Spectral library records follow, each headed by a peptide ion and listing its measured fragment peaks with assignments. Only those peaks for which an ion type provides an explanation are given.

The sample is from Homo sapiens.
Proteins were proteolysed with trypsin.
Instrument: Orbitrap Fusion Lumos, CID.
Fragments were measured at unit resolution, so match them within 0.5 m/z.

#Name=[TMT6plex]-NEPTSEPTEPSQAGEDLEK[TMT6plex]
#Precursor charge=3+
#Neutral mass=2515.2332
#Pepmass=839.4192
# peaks
376.24 -> I=8.3 (y1)
505.39 -> I=31.3 (y2)
570.49 -> I=9.3 (b3)
618.52 -> I=9.5 (y3)
651.81 -> I=92.1 (y10(2+))
733.54 -> I=24.1 (y4)
764.11 -> I=9.9 (b12(2+))
799.64 -> I=72.8 (b13(2+))
806.54 -> I=37.0 (y13-H2O(2+))
815.22 -> I=49.8 (y13(2+))
862.68 -> I=10.2 (y5)
887.56 -> I=61.3 (b6)
888.50 -> I=16.3 (b6 13C)
919.55 -> I=54.8 (y6)
990.66 -> I=12.5 (y7)
1006.72 -> I=26.9 (b17(2+))
1071.13 -> I=15.0 (b18(2+))
1214.61 -> I=100.0 (b9)
1215.48 -> I=23.5 (b9 13C)
1302.80 -> I=28.8 (y10)
END
Confidence: secure, 99%

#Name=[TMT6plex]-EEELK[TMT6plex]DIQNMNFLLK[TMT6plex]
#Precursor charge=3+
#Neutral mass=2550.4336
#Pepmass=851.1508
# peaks
376.42 -> I=16.1 (y1)
489.52 -> I=13.9 (y2)
544.45 -> I=5.9 (b5(2+))
602.03 -> I=100.0 (b6(2+))
617.39 -> I=5.1 (b3)
658.51 -> I=15.0 (b7(2+))
722.61 -> I=24.0 (b8(2+))
749.56 -> I=6.9 (y4)
779.58 -> I=30.8 (b9(2+))
863.57 -> I=13.9 (y5)
864.63 -> I=5.0 (y5 13C)
902.20 -> I=29.9 (b11(2+))
911.56 -> I=4.9 (y11(2+))
968.38 -> I=9.5 (y12(2+))
975.70 -> I=30.0 (b12(2+))
994.66 -> I=7.2 (y6)
995.58 -> I=5.0 (y6 13C)
1031.93 -> I=8.1 (b13(2+))
1032.74 -> I=33.7 (y13(2+))
1088.81 -> I=24.9 (b14(2+))
1097.57 -> I=17.6 (y14(2+))
1108.50 -> I=9.4 (y7)
1109.66 -> I=8.1 (y7 13C)
1236.73 -> I=5.4 (y8)
1349.74 -> I=15.0 (y9)
1350.76 -> I=13.4 (y9 13C)
END
Confidence: secure, 99%